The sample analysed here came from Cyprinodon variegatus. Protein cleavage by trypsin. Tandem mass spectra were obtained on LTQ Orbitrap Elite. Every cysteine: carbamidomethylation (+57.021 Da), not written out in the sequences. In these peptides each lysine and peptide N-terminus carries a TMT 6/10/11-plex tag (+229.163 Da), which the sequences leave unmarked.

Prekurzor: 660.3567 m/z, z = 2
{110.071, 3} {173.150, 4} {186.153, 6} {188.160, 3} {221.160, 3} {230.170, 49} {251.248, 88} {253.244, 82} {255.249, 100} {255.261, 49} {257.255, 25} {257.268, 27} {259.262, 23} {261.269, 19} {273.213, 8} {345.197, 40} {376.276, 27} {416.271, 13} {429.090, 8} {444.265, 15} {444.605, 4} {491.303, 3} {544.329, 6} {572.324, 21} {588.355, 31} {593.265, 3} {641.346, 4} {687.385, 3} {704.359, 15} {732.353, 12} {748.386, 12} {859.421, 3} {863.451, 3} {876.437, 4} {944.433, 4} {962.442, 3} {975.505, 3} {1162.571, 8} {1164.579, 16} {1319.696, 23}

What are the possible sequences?
1. DVQCPDK (confidence 0.99)

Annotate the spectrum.
376.276 is y1, 491.303 is y2, 588.355 is y3, 748.386 is y4, 876.437 is y5, 975.505 is y6, 345.197 is b1, 444.265 is b2, 572.324 is b3, 732.353 is b4, 944.433 is b6, 859.421 is y5-17, 416.271 is a2, 544.329 is a3, 704.359 is a4, 1319.696 is parent, 230.170 is intact tag

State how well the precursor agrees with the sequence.
Taking 660.3551 as the calculated m/z, the error equals +2.4 ppm.

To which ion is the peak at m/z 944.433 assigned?
Ion b6 is the peak at m/z 944.433: the first 6 residues (DVQCPD), charge 1+.

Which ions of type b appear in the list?
b1, b2, b3, b4 and b6.